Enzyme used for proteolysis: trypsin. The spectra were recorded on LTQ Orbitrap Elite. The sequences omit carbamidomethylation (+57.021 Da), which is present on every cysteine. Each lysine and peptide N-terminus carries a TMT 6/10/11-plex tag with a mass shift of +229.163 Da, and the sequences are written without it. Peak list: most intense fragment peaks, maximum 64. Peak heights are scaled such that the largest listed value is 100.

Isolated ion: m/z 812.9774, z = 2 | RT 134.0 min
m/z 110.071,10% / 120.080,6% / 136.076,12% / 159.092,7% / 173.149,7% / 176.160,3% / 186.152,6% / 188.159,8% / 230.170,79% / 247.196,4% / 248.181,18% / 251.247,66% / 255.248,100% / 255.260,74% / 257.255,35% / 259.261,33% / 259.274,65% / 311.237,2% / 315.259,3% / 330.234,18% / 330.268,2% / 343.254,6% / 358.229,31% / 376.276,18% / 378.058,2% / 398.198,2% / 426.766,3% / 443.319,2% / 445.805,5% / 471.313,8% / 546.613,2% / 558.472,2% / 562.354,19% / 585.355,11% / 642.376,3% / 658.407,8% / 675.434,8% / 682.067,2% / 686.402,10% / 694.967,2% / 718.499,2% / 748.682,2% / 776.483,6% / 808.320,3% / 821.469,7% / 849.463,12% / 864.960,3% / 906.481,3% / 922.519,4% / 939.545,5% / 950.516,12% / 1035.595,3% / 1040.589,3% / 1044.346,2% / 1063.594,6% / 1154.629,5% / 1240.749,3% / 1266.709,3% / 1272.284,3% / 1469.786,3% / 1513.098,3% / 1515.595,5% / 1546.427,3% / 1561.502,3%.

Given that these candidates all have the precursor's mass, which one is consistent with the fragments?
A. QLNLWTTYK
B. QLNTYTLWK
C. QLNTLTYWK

Best fit: B

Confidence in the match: very strong
What each peak is:
- 376.276: y1+
- 562.354: y2+
- 675.434: y3+
- 776.483: y4+
- 939.545: y5+
- 1040.589: y6+
- 1154.629: y7+
- 358.229: b1+
- 471.313: b2+
- 585.355: b3+
- 686.402: b4+
- 849.463: b5+
- 950.516: b6+
- 1063.594: b7+
- 658.407: y3-NH3+
- 922.519: y5-NH3+
- 330.234: a1+
- 443.319: a2+
- 821.469: a5+
- 1035.595: a7+
- 136.076: Imm-Y
- 159.092: Imm-W
- 230.170: intact tag